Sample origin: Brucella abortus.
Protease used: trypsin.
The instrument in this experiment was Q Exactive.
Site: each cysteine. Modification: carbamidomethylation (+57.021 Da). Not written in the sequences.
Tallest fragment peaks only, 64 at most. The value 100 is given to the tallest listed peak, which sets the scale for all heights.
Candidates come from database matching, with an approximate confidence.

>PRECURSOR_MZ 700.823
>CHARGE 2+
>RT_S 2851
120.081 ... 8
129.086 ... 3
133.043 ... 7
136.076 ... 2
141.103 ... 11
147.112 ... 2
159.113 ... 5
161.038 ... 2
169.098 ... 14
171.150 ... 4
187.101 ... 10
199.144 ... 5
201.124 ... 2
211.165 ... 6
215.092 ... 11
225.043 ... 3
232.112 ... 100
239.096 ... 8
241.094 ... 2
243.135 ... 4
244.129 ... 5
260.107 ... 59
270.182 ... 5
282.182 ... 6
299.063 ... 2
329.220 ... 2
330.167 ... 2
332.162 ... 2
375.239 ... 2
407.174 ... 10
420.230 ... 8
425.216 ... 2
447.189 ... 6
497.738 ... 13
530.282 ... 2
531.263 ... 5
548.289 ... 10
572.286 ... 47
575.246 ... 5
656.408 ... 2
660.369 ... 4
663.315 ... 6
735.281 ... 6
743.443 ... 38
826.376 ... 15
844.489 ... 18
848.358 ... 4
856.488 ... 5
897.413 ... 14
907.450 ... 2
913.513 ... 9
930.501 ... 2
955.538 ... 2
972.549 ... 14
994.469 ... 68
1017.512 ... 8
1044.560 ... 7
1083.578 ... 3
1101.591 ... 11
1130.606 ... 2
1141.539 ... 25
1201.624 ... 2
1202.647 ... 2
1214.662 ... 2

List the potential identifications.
{"CVFPAYDQCIK": "confident"}

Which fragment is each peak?
147.112: y1 | 420.230: y3 | 548.289: y4 | 663.315: y5 | 332.162: y5(2+) | 826.376: y6 | 897.413: y7 | 994.469: y8 | 497.738: y8(2+) | 1141.539: y9 | 260.107: b2 | 407.174: b3 | 531.263: y4-NH3 | 133.043: a1 | 232.112: a2 | 141.103: PA-CO internal | 169.098: PA internal | 447.189: PAYD internal | 575.246: PAYDQ internal | 735.281: PAYDQC internal | 120.081: imm. F | 136.076: imm. Y
Another precursor seems to contribute: VSLEQTPTAVLSR, charge 2, m/z 700.89; its peaks: 375.239: y3 | 743.443: y7 | 844.489: y8 | 972.549: y9 | 1101.591: y10